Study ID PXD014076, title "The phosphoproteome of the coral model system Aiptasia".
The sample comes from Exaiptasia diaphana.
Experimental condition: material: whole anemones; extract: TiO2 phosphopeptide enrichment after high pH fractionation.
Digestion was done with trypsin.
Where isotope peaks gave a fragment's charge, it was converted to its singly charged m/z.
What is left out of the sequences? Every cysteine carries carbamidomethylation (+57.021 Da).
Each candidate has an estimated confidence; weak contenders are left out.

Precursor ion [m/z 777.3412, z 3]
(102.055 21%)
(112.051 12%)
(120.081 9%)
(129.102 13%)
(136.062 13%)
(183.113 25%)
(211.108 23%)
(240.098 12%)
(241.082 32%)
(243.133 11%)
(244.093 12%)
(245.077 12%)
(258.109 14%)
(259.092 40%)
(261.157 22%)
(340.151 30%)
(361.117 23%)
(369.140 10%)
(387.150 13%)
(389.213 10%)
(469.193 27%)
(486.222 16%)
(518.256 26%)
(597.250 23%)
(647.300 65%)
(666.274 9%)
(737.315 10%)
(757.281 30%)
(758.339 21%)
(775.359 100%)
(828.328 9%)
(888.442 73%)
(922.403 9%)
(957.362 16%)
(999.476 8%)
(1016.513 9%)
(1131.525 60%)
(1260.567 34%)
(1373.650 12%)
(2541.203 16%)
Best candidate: (-17.03)-QVEEQCAELEDQLQEEQNK (0.99)
PTMs: cyclisation to pyroglutamate on the N-terminus; Elemental formula: C94H148N26O41S; Calculated monoisotopic mass: 2329.0016 Da; Mass error: +0.1 ppm; Bond coverage: 16 of 18; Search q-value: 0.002
Peak labels:
- immonium E, 102.055
- y1-H2O, 129.102
- a2, 183.113
- b2, 211.108
- EQ-H2O internal, 240.098
- EE-H2O internal, 241.082
- EL internal, 243.133
- DQ internal, 244.093
- ED internal, 245.077
- EQ internal, 258.109
- EE internal, 259.092
- y2, 261.157
- b3, 340.151
- CAE internal, 361.117
- EEQ-H2O internal, 369.140
- EEQ internal, 387.150
- y3, 389.213
- b4, 469.193
- VEEQ internal, 486.222
- y4, 518.256
- b5, 597.250
- y5, 647.300
- b6, 757.281
- y6-NH3, 758.339
- y6, 775.359
- b7, 828.328
- y7, 888.442
- y15-H2O^2, 922.403
- b8, 957.362
- y8-NH3, 999.476
- y8, 1016.513
- y9, 1131.525
- y10, 1260.567
- y11, 1373.650